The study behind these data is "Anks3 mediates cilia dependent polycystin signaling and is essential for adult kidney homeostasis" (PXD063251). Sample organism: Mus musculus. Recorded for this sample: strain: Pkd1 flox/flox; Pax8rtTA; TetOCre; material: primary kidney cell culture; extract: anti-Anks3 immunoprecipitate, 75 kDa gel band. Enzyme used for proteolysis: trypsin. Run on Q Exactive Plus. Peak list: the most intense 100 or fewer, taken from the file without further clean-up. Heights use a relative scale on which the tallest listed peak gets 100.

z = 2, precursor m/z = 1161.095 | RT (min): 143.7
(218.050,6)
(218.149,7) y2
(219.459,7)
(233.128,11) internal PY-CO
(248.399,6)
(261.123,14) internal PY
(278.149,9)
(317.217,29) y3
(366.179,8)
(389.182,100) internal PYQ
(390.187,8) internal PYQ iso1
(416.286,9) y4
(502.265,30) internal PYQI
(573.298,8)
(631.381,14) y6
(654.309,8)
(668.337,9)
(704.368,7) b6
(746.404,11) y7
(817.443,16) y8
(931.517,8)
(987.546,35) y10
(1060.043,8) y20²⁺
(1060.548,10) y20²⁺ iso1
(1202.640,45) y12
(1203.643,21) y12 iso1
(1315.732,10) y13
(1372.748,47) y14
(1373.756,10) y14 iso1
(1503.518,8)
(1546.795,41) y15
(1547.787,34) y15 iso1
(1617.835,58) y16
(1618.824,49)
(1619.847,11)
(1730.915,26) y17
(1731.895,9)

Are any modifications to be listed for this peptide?
Yes. What should be reported: propionamide on C8.

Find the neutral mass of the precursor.
First m/z − 1.00728, then × 2: 2320.175 Da.

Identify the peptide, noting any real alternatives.
TTPYQIAC(pam)GISQGLADNTVVAK [0.90]

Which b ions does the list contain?
b6.

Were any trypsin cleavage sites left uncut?
Zero missed sites.